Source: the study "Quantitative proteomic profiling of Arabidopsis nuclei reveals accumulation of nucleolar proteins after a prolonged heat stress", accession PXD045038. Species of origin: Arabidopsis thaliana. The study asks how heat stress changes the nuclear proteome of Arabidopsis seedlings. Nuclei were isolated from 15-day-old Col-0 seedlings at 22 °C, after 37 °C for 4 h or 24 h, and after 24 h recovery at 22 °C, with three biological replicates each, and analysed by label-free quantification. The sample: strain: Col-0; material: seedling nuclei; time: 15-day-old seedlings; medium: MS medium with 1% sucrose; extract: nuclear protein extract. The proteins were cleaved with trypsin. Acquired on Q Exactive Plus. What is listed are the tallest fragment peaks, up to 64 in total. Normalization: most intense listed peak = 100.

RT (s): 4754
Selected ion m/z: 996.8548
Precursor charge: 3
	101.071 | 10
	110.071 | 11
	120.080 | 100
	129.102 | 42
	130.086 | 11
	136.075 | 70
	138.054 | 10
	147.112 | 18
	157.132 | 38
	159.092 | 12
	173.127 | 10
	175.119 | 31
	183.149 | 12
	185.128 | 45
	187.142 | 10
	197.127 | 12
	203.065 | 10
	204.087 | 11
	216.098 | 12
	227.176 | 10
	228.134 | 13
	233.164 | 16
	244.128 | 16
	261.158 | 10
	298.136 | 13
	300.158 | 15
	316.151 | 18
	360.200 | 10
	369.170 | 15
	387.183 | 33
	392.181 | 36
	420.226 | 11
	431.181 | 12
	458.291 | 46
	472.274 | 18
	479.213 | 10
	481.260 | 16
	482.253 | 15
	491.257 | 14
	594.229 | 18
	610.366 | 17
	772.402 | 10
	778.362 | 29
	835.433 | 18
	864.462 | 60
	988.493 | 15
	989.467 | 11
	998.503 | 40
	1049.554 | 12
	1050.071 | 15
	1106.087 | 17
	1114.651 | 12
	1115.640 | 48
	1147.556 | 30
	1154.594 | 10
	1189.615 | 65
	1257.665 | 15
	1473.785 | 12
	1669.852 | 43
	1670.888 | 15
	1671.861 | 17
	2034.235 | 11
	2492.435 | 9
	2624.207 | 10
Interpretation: LADSLDYIIDTVPVFHPLDPYLAC(cam)LK
Estimated confidence: strong
Modifications: carbamidomethylation on C24
Error: +2.4 ppm
Order taken from the database: L1-A2, L5-Y7, I9-V12, P13-V14, F15-H16, P17-D19, P20-L22, C24-L25
Fragment assignments: 110.071 (imm(H)), 120.080 (imm(F)), 129.102 (y1-H2O), 130.086 (y1-NH3), 136.075 (imm(Y)), 147.112 (y1), 157.132 (a2), 185.128 (b2), 197.127 (internal VP), 203.065 (internal DS), 227.176 (internal II), 298.136 (internal DSL-H2O), 300.158 (b3), 316.151 (internal DSL), 369.170 (b4-H2O), 387.183 (b4), 392.181 (internal LDY), 420.226 (y3), 479.213 (internal SLDY), 482.253 (b5-H2O), 491.257 (y4), 778.362 (b7), 835.433 (y14(2+)), 864.462 (y7), 1049.554 (y18(2+)), 1106.087 (y19(2+)), 1189.615 (y10), 1473.785 (y12), 1669.852 (y14)